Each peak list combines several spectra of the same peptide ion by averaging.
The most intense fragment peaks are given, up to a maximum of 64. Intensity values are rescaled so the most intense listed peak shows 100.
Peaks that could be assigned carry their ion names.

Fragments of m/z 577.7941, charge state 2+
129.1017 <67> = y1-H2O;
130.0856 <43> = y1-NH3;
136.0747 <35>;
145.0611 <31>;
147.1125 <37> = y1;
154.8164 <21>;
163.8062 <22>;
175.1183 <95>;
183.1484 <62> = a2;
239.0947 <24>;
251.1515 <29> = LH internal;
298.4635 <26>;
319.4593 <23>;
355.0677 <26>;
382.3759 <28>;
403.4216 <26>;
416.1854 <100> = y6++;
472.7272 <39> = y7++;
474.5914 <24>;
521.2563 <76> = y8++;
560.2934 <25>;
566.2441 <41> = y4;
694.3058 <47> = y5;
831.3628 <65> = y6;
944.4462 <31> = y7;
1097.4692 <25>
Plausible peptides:
  LPLHQC(cam)C(cam)VK [almost certain]
Elemental formula: C49H83N15O13S2
Calculated monoisotopic mass: 1153.5736 Da
Intensity explained: 60%
Residues whose order the peaks leave open: C6-V8

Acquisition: Material from Homo sapiens was analysed. Ion dissociation was performed by HCD.